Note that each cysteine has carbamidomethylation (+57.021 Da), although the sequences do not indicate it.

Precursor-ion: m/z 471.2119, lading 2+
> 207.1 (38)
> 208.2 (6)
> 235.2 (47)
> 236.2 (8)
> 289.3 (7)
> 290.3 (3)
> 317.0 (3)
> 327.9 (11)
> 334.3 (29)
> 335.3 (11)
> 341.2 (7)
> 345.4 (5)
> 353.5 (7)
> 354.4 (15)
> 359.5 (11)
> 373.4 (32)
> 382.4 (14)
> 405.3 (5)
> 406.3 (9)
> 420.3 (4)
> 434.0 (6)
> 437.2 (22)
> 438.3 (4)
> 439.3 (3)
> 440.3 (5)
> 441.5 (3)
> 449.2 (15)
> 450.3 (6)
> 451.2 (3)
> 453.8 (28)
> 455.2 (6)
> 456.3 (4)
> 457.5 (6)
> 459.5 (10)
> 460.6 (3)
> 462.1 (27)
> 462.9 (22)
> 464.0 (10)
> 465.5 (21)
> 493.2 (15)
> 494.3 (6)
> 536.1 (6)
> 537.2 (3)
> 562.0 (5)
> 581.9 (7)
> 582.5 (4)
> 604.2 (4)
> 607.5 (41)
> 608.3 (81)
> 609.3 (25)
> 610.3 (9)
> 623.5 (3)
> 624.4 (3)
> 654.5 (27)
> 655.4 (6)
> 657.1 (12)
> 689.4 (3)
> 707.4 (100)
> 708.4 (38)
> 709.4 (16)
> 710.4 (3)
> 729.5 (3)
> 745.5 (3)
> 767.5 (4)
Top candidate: SFVDSACR
Assignment confidence: high
Close rivals: none close
Calculated mass: 940.4073 Da | Mass error: +2.1 ppm | Intensity explained: 55% | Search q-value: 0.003
Peak identities: [(207.1, "a2"), (235.2, "b2"), (334.3, "b3"), (354.4, "y6++"), (406.3, "y3"), (449.2, "b4"), (450.3, "b4 isotope"), (462.1, "prec-H2O++"), (493.2, "y4"), (494.3, "y4 isotope"), (607.5, "b6"), (608.3, "y5"), (609.3, "y5 isotope"), (689.4, "y6-H2O"), (707.4, "y6"), (708.4, "y6 isotope"), (767.5, "b7")]

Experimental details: Species sampled: Leishmania infantum. Promastigote NP-40 lysates (20 mg protein) immunoprecipitated with anti-myc beads, on-bead trypsin digestion, C18 StageTip desalting; EASY-nLC PicoFrit C18 65 min gradient, Orbitrap Velos DDA top20 CID; Proteome Discoverer/Sequest. Recorded for this sample: material: promastigote cells; genotype: 3xmyc-mCherry::SKP1 tagged; treatment: anti-myc pull-down, bait SKP1; extract: anti-myc immunoprecipitate, on-bead tryptic digest. Protease for the digest: trypsin. Mass spectrometer LTQ Orbitrap Velos, fragmentation CID. Low-resolution MS/MS; allow 0.5 m/z on fragment masses.